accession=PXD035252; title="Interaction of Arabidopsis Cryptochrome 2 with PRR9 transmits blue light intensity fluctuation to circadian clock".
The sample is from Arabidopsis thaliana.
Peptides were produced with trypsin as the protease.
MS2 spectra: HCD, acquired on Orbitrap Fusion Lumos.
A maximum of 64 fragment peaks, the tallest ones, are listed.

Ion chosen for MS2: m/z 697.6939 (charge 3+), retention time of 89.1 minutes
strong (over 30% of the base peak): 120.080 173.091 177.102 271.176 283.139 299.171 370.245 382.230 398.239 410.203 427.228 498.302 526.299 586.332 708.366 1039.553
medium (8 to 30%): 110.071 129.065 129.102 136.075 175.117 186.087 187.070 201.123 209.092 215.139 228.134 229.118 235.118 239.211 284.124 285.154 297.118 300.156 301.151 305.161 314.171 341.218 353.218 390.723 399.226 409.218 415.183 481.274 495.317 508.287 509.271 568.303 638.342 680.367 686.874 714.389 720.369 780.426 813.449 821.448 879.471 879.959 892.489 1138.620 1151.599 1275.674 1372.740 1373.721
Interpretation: GAGFGELSPHVFAIAEVAYR, almost certain, 99%
Calculated monoisotopic mass: 2090.0585 Da
Precursor mass error: +0.6 ppm
Share of listed intensity explained: 31%
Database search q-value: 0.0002
Observed mass: 2090.060 Da
Peak identities:
immonium H 110.071
immonium F 120.080
b(2) 129.065
immonium Y 136.075
y(1) 175.117
b(3) 186.087
GEL internal 300.156
IAE internal 314.171
y(3) 409.218
y(4) 508.287
y(11)^2+ 638.342
y(12)^2+ 686.874
y(6) 708.366
y(7) 821.448
y(16)^2+ 879.959
y(8) 892.489
y(9) 1039.553
y(10) 1138.620
y(11) 1275.674
y(12) 1372.740